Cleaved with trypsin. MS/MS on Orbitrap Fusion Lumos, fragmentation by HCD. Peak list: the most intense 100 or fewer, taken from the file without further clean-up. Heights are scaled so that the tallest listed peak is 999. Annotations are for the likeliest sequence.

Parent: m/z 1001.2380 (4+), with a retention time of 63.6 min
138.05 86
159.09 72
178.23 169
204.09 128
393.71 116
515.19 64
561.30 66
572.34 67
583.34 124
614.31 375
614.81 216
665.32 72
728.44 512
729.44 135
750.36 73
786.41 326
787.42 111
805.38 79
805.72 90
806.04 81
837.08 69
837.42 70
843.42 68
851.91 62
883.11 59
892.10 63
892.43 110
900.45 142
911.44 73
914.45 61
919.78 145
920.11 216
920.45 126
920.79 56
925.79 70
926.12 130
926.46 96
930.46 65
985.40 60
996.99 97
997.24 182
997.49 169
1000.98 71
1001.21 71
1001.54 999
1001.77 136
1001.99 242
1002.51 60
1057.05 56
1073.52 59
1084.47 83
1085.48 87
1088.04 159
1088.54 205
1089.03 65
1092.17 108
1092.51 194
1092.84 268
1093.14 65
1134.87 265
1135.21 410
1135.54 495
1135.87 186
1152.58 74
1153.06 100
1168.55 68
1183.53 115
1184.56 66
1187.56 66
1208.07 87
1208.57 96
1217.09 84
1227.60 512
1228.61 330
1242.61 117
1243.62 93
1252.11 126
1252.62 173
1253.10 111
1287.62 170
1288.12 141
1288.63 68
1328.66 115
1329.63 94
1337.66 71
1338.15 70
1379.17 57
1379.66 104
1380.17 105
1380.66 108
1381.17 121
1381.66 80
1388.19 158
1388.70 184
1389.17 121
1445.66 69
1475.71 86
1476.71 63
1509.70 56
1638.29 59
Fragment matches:
159.09  W immonium
393.71  y7++
515.19  internal PC(cam)QE
561.30  y5
572.34  b6
614.31  y11++
614.81  y11++ isotope
728.44  b8
729.44  b8 isotope
750.36  b14++
786.41  y7
787.42  y7 isotope
805.38  b22+++
805.72  b22+++ isotope
892.10  b24+++
892.43  b24+++ isotope
900.45  y8
914.45  b17++
925.79  b25+++
926.12  b25+++ isotope
996.99  precursor-NH3++++
997.24  precursor-NH3++++ isotope
997.49  precursor-NH3++++ 2nd isotope
1088.04  y19++
1088.54  y19++ isotope
1092.17  y28+++
1092.51  y28+++ isotope
1092.84  y28+++ 2nd isotope
1208.07  y21-NH3++
1208.57  y21-NH3++ isotope
1227.60  y11
1228.61  y11 isotope
1242.61  b12
1243.62  b12 isotope
1252.11  y22++
1252.62  y22++ isotope
1287.62  y23++
1288.12  y23++ isotope
1288.63  y23++ 2nd isotope
1328.66  y12
1337.66  b24++
1379.17  b25-H2O++
1379.66  b25-H2O++ isotope
1380.17  b25-H2O++ 2nd isotope
1380.66  b25-H2O++ 3rd isotope
1388.19  b25++
1475.71  y13
1476.71  y13 isotope
Peptide call: KATTVAGVPC(cam)QEWAAQEPHQHSIFTPETNPQSGLER (0.90)
Modified residues: carbamidomethylation on C10
Chemical formula: C173H265N51O57S
Monoisotopic mass: 4000.9126 Da
Precursor error: +2.6 ppm
Intensity explained: 51%
Cleavages seen: 13 of 35
Measured neutral mass: 4000.923 Da
Residues the ladder does not order: K1-A6, G7-V8, P9-E12, A15-E17, P18-S22, P26-T28, P30-Q31, S32-R36